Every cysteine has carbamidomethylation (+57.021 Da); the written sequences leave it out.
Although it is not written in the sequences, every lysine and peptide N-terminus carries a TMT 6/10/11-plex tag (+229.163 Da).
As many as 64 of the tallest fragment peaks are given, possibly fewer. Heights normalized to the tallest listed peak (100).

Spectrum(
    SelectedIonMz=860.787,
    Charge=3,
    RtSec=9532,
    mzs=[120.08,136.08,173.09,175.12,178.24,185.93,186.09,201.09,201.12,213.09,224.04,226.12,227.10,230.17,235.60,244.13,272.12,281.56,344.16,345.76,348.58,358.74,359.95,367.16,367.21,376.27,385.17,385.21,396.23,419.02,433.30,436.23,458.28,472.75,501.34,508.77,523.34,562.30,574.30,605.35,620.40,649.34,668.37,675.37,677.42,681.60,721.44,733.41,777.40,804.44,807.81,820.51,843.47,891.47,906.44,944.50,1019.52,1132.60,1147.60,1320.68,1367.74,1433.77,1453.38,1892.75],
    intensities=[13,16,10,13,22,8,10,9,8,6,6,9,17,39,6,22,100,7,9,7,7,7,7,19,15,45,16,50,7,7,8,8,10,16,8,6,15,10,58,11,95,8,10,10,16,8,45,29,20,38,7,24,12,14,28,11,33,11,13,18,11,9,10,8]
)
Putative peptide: EVFQASANALSTLLEQNVNFR, probability 0.90
Modifications: only the fixed ones
Formula: C111[13C]4H183N30[15N]O36
Theoretical neutral mass: 2579.3547 Da
Intensity explained: 29%
Bonds covered: 14 of 20
Protein match: non-specific serine/threonine protein kinase (LRRK2, A0ABI7Z8W9)
Observed mass: 2579.339 Da
Fragment assignments: immonium F at 120.08 | y1 at 175.12 | cleaved tag at 230.17 | int. ASAN at 344.16 | y3 at 436.23 | b2 at 458.28 | b3 at 605.35 | y5 at 649.34 | b4 at 733.41 | y6 at 777.40 | b5 at 804.44 | b6 at 891.47 | y7 at 906.44 | b7-18 at 944.50 | y8 at 1019.52 | y9 at 1132.60 | b9 at 1147.60 | y11 at 1320.68 | y12 at 1433.77

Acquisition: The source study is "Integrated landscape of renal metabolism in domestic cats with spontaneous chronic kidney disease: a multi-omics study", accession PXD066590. The origin of the sample is Felis catus. Sample details: material: kidney cortex. The digesting enzyme was trypsin. Mass spectrometer used: Orbitrap Fusion Lumos.